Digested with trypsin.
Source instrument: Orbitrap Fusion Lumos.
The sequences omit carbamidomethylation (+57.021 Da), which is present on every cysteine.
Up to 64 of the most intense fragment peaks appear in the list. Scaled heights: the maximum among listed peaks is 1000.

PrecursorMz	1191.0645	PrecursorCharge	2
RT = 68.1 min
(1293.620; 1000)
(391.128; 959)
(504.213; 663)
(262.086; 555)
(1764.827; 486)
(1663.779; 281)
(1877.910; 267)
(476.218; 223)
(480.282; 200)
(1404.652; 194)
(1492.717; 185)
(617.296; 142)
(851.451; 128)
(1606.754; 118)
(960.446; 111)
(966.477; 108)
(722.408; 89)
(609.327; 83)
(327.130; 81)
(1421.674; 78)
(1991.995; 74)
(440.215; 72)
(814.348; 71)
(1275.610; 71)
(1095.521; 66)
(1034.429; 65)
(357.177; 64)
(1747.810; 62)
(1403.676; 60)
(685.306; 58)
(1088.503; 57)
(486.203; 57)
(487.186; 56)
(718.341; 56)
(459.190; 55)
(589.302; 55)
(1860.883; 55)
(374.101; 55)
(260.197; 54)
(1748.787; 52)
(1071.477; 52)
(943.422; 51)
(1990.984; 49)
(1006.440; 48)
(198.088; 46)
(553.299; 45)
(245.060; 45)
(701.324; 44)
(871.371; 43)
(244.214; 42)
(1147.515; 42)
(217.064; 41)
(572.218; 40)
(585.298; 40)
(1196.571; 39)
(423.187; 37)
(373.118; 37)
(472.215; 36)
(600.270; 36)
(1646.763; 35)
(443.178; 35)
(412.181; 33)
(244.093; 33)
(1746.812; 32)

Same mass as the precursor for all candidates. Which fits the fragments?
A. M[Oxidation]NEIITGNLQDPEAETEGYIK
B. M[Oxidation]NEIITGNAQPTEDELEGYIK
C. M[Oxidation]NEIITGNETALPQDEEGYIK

B, that is, M[Oxidation]NEIITGNAQPTEDELEGYIK. The matched b and y ions number 14 for A, 23 for B and 14 for C.

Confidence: 98%
Interpreted peaks: {"b2-CH4SO": 198.088, "internal NE": 244.093, "b2-NH3": 245.060, "y2": 260.197, "b2": 262.086, "b3-CH4SO": 327.130, "internal NEI": 357.177, "b3-H2O": 373.118, "b3-NH3": 374.101, "b3": 391.128, "b4-CH4SO": 440.215, "internal PTED": 443.178, "a4": 476.218, "y4": 480.282, "b4-H2O": 486.203, "b4-NH3": 487.186, "b4": 504.213, "b5-CH4SO": 553.299, "internal PTEDE": 572.218, "a5": 589.302, "b5-NH3": 600.270, "y5": 609.327, "b5": 617.296, "internal PTEDEL": 685.306, "b6-NH3": 701.324, "b6": 718.341, "y6": 722.408, "y7": 851.451, "b9-NH3": 943.422, "b9": 960.446, "y8": 966.477, "b10-NH3": 1071.477, "b10": 1088.503, "y9": 1095.521, "y10": 1196.571, "y11-H2O": 1275.610, "y11": 1293.620, "y12-H2O": 1403.676, "y12-NH3": 1404.652, "y12": 1421.674, "y13": 1492.717, "y14": 1606.754, "y15-NH3": 1646.763, "y15": 1663.779, "y16-H2O": 1746.812, "y16-NH3": 1747.810, "y16": 1764.827, "y17-NH3": 1860.883, "y17": 1877.910, "y18": 1990.984, "y18 isotope": 1991.995}